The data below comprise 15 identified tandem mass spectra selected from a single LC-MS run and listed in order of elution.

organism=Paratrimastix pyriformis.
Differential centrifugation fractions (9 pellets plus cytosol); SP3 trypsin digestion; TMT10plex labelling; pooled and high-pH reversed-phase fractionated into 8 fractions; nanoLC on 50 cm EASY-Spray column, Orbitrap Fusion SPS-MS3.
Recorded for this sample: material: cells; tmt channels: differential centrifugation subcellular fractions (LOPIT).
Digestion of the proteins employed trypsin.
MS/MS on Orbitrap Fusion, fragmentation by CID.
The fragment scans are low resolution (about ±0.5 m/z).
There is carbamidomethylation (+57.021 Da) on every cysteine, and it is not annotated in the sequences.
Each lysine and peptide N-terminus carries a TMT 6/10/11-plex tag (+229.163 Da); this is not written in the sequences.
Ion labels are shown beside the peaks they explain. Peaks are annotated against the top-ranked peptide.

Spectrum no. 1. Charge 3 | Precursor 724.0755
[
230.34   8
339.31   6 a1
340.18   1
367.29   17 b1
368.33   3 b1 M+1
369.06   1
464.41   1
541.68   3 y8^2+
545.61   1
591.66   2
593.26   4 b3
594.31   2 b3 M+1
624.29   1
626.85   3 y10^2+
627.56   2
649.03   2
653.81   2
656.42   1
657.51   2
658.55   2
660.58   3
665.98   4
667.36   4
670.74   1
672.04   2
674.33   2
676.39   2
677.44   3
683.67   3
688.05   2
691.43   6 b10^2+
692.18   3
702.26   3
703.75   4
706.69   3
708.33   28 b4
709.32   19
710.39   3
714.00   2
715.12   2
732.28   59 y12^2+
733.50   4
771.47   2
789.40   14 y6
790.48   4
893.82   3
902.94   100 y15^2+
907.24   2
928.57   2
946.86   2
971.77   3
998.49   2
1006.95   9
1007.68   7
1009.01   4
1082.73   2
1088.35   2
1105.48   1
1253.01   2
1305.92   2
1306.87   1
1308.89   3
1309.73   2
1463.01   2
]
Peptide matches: {"HPEDPIAVHRPTGTGK": 0.99}
Formula: C90[13C]8H158N26[15N]2O27
Intensity explained: 62%
Bonds covered: 6 of 15
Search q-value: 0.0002
Measured neutral mass: 2169.205 Da

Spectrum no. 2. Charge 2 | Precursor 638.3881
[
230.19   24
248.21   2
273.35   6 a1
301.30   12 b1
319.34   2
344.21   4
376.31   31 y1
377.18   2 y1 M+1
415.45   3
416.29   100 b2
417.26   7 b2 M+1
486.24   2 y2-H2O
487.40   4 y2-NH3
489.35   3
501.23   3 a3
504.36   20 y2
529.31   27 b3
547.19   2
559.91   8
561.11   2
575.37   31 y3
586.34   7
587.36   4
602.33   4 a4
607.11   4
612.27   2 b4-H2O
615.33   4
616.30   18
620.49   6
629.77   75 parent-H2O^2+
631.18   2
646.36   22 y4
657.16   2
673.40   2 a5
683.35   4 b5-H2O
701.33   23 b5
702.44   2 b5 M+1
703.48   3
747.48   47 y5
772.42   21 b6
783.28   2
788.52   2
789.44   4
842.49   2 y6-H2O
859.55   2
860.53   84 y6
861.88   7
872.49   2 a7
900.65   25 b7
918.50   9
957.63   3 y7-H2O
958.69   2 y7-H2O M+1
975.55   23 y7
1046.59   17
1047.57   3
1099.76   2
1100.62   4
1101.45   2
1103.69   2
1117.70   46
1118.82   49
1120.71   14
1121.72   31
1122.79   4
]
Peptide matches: {"ADLTAAQK": 0.99}
Formula: C50[13C]8H100N12[15N]2O17
Intensity explained: 67%
Bonds covered: 7 of 7
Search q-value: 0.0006
Measured neutral mass: 1274.762 Da

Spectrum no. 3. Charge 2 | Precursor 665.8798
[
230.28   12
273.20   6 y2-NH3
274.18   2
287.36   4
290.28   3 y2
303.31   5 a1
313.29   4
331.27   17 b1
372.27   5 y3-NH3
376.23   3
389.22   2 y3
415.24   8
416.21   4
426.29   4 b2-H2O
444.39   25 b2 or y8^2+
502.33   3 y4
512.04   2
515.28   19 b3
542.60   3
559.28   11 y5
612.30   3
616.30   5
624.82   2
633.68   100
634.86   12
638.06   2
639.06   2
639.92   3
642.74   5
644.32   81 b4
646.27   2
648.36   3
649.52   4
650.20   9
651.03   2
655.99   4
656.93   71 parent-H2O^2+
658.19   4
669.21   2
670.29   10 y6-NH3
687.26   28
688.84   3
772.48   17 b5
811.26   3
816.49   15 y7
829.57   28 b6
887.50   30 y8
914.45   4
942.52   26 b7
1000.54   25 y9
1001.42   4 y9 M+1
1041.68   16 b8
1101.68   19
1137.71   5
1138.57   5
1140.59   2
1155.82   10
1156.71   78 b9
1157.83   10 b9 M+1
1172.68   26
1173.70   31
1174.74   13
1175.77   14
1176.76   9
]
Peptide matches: {"TLAEQGLVDR": 0.99}
Formula: C54[13C]4H100N15[15N]O19
Intensity explained: 57%
Bonds covered: 9 of 9
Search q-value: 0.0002
Measured neutral mass: 1329.745 Da

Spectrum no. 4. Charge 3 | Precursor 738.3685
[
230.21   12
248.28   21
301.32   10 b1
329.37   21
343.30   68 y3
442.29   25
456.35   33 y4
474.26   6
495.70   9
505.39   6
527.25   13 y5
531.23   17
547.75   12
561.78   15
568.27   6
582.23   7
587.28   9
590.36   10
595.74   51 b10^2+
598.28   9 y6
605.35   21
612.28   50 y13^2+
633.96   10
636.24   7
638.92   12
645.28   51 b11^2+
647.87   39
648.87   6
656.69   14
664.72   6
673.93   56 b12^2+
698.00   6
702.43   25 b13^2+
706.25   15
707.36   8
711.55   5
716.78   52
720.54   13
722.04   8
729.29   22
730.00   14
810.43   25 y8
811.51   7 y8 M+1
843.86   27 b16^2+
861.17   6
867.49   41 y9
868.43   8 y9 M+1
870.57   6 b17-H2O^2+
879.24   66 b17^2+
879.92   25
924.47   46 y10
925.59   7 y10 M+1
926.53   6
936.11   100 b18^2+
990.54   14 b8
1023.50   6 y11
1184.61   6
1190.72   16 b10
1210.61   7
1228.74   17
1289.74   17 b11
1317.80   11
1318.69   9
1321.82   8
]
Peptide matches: {"ASEDSAAEAEVGGPDAALPAR": 0.99}
Formula: C89[13C]4H150N25[15N]O36
Intensity explained: 59%
Bonds covered: 10 of 20
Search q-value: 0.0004
Measured neutral mass: 2212.084 Da

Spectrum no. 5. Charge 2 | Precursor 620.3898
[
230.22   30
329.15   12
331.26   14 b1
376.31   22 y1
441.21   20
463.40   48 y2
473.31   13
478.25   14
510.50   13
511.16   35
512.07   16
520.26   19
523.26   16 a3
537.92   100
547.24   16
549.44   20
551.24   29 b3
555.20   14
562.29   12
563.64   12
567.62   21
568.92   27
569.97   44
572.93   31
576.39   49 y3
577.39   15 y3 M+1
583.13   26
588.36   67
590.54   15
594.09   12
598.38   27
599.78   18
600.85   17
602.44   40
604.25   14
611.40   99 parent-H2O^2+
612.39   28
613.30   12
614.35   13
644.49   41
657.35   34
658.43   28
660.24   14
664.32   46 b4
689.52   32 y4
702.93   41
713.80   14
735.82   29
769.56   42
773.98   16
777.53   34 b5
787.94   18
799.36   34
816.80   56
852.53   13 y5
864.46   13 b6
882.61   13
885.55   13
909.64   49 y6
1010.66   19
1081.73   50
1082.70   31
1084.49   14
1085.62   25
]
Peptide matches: {"TGYLISK": 0.99}
Formula: C52[13C]8H100N10[15N]2O15
Intensity explained: 27%
Bonds covered: 6 of 6
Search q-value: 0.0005
Measured neutral mass: 1238.765 Da

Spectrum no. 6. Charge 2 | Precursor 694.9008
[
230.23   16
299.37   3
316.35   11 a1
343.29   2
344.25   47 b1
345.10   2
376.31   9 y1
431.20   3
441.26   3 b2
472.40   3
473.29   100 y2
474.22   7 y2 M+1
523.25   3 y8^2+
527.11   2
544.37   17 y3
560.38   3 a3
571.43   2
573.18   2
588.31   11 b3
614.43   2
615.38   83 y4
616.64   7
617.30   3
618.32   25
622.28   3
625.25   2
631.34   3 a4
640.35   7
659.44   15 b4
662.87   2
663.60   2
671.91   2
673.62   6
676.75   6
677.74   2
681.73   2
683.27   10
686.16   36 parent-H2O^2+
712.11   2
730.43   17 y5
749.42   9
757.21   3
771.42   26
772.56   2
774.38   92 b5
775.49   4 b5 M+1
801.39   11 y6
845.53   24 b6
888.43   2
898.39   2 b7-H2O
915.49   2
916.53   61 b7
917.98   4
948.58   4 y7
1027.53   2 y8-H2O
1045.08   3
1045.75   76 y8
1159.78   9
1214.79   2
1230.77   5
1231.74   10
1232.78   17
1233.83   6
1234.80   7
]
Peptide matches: {"NPFADAAPK": 0.99}
Formula: C58[13C]8H103N13[15N]2O17
Intensity explained: 74%
Bonds covered: 8 of 8
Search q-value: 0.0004
Measured neutral mass: 1387.787 Da

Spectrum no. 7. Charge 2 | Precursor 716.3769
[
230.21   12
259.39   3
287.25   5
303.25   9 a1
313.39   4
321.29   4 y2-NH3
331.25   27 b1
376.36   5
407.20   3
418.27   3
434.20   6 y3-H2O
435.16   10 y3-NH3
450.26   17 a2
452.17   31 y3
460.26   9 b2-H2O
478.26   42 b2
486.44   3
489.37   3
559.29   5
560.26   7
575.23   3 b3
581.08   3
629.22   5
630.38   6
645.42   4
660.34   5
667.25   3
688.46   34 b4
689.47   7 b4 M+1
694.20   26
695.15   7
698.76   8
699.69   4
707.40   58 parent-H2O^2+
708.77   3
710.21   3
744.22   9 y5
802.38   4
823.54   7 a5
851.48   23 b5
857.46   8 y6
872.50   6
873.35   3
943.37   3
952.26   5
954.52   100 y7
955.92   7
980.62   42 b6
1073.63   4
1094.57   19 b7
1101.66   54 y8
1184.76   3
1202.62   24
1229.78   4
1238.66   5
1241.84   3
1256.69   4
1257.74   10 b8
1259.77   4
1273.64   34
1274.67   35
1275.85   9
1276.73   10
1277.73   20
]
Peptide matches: {"TFPLYENYR": 0.99}
Formula: C65[13C]4H99N14[15N]O18
Intensity explained: 62%
Bonds covered: 8 of 8
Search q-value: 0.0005
Measured neutral mass: 1430.739 Da

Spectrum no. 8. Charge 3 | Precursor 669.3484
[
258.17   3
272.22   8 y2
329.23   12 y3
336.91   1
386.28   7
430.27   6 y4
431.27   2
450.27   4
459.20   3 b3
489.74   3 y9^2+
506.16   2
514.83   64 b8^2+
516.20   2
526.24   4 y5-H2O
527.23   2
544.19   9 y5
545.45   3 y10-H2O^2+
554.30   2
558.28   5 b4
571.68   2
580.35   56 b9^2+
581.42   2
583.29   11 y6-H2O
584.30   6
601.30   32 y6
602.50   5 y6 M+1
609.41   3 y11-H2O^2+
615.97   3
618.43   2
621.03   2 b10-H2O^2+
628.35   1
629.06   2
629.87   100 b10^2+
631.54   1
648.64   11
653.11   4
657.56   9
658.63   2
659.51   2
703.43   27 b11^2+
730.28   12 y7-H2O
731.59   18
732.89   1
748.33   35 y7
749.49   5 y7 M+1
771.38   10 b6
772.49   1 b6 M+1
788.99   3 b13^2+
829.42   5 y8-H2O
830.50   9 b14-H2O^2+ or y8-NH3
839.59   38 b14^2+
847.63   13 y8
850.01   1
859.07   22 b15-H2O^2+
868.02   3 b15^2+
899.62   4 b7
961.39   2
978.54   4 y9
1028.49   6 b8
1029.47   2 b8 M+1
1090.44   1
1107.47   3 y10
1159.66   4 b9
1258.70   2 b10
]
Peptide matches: {"GTAVNVQEMVFGNTGPR": 0.99}
Formula: C83[13C]4H141N24[15N]O27S
Intensity explained: 85%
Bonds covered: 12 of 16
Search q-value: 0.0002
Measured neutral mass: 2005.023 Da

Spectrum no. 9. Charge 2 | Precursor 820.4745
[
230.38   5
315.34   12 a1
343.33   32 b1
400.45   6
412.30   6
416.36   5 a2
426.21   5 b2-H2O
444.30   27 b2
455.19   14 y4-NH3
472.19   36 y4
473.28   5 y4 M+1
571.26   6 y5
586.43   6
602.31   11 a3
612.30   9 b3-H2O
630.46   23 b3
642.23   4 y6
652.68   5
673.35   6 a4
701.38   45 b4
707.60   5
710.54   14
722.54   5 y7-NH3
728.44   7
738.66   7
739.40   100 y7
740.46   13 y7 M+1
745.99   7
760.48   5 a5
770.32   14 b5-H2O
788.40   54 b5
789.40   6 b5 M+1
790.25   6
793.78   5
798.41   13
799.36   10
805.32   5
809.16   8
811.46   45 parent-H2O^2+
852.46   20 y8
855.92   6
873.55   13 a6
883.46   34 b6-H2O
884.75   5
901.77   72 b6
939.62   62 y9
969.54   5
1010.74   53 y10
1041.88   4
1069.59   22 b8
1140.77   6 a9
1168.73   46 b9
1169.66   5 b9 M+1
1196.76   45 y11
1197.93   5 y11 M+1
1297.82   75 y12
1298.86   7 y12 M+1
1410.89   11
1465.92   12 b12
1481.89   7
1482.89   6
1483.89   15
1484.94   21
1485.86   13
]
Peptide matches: {"LTWASLPAVPAER": 0.99}
Formula: C73[13C]4H123N18[15N]O20
Intensity explained: 82%
Bonds covered: 10 of 12
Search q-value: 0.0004
Measured neutral mass: 1638.934 Da

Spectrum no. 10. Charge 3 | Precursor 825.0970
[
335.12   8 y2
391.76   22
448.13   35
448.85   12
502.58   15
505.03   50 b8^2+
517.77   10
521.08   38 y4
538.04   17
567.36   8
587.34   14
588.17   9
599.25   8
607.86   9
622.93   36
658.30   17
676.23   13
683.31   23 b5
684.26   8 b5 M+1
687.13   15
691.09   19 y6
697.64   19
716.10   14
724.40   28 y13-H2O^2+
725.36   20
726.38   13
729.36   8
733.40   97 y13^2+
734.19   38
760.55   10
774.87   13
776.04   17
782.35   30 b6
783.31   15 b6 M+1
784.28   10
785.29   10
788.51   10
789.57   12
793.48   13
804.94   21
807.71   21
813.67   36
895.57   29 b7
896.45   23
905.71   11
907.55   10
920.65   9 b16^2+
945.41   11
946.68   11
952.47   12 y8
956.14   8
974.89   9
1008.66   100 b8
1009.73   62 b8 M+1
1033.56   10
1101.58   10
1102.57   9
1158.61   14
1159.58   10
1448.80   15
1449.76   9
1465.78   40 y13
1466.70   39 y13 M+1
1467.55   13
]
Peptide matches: {"DPGLAVLIPTSNNFNGLGECR": 0.90}
Formula: C104[13C]4H174N29[15N]O34S
Intensity explained: 46%
Bonds covered: 9 of 20
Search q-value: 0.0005
Measured neutral mass: 2472.269 Da

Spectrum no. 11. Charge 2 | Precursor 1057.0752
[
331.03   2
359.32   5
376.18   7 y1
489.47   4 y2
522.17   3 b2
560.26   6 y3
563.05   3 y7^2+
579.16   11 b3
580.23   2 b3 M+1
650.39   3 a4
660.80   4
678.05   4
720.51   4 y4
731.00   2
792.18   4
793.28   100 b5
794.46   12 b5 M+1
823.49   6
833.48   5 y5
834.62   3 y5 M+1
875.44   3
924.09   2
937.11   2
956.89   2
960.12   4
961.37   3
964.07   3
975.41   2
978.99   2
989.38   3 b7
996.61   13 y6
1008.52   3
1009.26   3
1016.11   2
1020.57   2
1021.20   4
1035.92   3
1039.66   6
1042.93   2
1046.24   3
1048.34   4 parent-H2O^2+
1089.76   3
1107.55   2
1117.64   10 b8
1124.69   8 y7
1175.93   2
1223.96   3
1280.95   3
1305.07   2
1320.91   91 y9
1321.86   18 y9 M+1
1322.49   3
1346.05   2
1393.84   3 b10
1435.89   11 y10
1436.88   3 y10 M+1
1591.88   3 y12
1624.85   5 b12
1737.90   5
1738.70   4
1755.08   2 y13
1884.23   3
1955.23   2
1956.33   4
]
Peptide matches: {"EYGVDPVQYLCALK": 0.99}
Formula: C91[13C]8H155N19[15N]2O27S
Intensity explained: 74%
Bonds covered: 12 of 13
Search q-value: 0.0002
Measured neutral mass: 2112.136 Da

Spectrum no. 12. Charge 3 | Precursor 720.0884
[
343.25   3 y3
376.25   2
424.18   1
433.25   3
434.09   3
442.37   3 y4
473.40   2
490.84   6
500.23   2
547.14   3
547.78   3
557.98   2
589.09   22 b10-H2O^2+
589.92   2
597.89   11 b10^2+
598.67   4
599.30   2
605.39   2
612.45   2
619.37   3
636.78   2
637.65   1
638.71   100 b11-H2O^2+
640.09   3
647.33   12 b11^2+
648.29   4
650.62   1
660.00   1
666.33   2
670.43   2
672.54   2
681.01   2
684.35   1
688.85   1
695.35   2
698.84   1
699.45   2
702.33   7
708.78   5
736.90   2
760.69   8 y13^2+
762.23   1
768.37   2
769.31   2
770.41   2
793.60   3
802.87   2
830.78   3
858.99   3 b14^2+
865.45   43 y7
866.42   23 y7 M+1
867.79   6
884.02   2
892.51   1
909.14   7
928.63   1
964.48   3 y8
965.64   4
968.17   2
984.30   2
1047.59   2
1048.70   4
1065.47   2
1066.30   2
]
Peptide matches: {"APGLAEVLLTVPYYVPAR": 0.99}
Formula: C100[13C]4H165N22[15N]O26
Intensity explained: 63%
Bonds covered: 5 of 17
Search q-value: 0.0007
Measured neutral mass: 2157.243 Da

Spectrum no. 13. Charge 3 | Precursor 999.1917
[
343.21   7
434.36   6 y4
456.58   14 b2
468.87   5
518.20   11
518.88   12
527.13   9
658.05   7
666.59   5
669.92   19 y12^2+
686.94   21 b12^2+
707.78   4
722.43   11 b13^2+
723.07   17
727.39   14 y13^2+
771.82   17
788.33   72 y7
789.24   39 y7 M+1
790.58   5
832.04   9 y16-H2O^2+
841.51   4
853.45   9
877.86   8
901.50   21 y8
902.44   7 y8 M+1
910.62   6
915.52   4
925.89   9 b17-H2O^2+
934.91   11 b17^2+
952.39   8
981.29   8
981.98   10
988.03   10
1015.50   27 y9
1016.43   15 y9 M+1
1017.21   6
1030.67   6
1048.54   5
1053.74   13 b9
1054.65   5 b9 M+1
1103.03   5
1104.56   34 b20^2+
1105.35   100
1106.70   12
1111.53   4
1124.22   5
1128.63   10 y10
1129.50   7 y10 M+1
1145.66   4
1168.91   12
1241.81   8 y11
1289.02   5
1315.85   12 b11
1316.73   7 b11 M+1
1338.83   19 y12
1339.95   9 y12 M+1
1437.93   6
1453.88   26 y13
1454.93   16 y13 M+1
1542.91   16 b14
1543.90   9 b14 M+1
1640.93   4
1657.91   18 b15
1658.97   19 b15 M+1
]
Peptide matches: {"LLPGGGETVDFGAVDPLLNLPEQSGDR": 0.99}
Formula: C129[13C]4H212N33[15N]O44
Intensity explained: 61%
Bonds covered: 13 of 26
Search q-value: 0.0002
Measured neutral mass: 2994.553 Da

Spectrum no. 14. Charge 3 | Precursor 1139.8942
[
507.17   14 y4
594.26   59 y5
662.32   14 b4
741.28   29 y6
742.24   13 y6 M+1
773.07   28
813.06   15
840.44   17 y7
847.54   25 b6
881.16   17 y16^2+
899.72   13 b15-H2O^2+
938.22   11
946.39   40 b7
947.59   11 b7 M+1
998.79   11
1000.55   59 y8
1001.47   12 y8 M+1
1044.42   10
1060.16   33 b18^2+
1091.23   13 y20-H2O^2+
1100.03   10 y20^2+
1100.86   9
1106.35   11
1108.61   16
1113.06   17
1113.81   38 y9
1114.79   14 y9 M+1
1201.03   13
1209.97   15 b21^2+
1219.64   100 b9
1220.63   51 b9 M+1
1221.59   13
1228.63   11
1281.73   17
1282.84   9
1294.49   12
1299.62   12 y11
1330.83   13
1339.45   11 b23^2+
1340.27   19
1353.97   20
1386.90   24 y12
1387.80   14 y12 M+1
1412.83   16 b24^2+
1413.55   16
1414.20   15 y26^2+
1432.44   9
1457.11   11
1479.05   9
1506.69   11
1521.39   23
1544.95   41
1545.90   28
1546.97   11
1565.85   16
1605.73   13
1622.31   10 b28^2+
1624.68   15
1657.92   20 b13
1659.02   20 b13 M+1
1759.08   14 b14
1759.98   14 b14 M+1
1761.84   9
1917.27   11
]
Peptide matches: {"TYPAGQVCLPDILTGTDSGELCVFSFANR": 0.99}
Formula: C147[13C]4H234N37[15N]O48S2
Intensity explained: 61%
Bonds covered: 16 of 28
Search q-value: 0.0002
Measured neutral mass: 3416.661 Da

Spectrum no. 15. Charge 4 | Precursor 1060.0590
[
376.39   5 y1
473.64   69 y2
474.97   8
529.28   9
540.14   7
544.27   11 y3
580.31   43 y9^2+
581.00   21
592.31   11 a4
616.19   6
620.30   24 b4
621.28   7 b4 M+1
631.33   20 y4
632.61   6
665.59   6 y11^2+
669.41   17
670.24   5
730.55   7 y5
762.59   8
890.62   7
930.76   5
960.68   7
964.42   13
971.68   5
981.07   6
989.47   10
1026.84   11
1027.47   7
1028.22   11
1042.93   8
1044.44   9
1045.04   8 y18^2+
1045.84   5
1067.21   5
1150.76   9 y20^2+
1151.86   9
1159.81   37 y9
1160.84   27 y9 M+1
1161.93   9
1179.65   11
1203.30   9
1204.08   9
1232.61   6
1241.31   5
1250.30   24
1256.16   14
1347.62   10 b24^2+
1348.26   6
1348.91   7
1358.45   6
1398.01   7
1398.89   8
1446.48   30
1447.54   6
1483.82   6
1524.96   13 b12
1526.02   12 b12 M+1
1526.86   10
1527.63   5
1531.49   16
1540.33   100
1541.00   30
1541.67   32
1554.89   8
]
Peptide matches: {"GFSVPFTLAEDMPASSALVCNAQATLGIPQGFVSAPK": 0.90}
Formula: C185[13C]8H304N44[15N]2O56S2
Intensity explained: 36%
Bonds covered: 12 of 36
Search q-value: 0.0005
Measured neutral mass: 4236.207 Da